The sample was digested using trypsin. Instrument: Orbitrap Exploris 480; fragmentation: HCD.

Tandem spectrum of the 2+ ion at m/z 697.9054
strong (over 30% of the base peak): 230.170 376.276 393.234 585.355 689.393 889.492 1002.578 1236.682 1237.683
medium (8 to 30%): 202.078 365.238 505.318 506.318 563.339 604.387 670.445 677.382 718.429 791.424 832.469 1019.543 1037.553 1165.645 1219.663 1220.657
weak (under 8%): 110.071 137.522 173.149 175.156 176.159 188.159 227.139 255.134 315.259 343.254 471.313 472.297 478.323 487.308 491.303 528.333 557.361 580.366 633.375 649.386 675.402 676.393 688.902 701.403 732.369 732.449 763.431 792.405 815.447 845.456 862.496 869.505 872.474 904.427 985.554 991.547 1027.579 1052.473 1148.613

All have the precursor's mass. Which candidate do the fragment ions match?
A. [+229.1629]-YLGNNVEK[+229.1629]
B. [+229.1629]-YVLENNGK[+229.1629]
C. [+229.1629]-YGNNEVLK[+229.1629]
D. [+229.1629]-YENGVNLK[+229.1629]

A = [+229.1629]-YLGNNVEK[+229.1629]. Matched b and y fragment ions: 13 for A, 4 for B, 4 for C and 5 for D.

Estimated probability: 99%
Matched peaks: 230.17: whole tag | 393.23: b1 | 376.28: y1 | 889.49: y6 | 689.39: parent-NH3 2+ | 1002.58: y7 | 506.32: b2 | 505.32: y2 | 791.42: b5 | 365.24: a1 | 1019.54: b7 | 677.38: b4 | 718.43: y4 | 563.34: b3 | 604.39: y3 | 832.47: y5 | 688.90: parent-H2O 2+ | 478.32: a2 | 763.43: a5 | 701.40: y4-NH3 | 991.55: a7 | 487.31: y2-H2O | 649.39: a4 | 815.45: y5-NH3 | 985.55: y7-NH3 | 872.47: b6-H2O